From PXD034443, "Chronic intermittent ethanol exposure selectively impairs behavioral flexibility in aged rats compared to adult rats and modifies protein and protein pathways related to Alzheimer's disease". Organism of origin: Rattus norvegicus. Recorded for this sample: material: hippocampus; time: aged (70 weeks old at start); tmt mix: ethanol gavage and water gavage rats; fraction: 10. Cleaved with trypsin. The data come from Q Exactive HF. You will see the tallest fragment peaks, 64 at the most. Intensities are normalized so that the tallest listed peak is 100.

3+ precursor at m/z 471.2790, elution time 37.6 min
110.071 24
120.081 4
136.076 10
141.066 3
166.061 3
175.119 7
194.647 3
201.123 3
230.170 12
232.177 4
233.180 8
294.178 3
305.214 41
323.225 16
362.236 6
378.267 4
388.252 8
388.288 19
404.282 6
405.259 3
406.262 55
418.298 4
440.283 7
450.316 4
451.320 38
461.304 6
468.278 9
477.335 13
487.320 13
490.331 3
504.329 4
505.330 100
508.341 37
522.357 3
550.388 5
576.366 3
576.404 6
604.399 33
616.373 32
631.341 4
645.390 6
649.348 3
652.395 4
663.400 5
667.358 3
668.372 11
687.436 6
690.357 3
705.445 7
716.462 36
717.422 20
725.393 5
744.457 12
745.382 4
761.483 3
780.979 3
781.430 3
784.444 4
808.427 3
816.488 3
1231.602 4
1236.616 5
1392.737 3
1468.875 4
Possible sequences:
1. [TMTpro]-TVVT[Dehydrated]GC[Carbamidomethyl]GK[TMTpro] (very likely)
Molecular formula: C49[13C]14H108N12[15N]4O17S
Intensity explained: 58%
Backbone bonds with an ion: 7 of 7
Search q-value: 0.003
Protein match: CD151 antigen (Cd151, Q9QZA6)
Protein positions: 187-194
Taxon: Rattus norvegicus
Order taken from the database: none
Marked peaks: 141.066: T[Dehydrated]G internal; 305.214: tag ion; 378.267: a1; 406.262: b1; 451.320: y1; 477.335: a2; 487.320: b2-H2O; 490.331: y2-H2O; 505.330: b2; 508.341: y2; 576.404: a3; 604.399: b3; 668.372: y3; 687.436: b4; 716.462: a5; 725.393: y4; 744.457: b5; 808.427: y5